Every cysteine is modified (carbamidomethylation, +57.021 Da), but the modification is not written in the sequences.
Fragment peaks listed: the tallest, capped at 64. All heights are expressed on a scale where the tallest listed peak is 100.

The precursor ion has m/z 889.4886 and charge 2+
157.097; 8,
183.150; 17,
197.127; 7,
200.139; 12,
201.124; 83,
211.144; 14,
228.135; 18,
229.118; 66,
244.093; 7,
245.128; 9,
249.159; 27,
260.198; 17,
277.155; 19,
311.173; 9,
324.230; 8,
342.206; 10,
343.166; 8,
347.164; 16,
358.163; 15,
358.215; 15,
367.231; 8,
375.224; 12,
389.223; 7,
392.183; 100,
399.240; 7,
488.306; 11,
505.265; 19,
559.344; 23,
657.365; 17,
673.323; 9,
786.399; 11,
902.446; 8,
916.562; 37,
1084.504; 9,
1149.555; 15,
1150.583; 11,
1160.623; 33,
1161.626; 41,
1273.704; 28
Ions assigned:
ion	m/z
a2	201.124
b2	229.118
internal PF	245.128
internal IY-CO	249.159
y2	260.198
internal IY	277.155
internal LDE	358.163
internal PFI	358.215
y3	375.224
b3	392.183
y4	488.306
b4	505.265
y5	559.344
internal PFIALD	657.365
y8	916.562
y10	1160.623
y10 isotope	1161.626
y11	1273.704
Sequence: DIYILDEPFIALDIK
Probability correct: 0.99
Molecular formula: C85H132N16O25
Theoretical neutral mass: 1776.9550 Da
Bonds covered: 9 of 14
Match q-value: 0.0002

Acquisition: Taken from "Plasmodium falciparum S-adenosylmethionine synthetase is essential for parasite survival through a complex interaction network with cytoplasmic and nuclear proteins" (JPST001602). Sample details: organism: Plasmodium falciparum; strain: NF54; extract: streptavidin pull-down of biotinylated proteins; method: nanoLC-MS/MS Orbitrap Exploris 480 DDA positive mode. The proteins were cleaved with trypsin. The spectra were recorded with HCD fragmentation.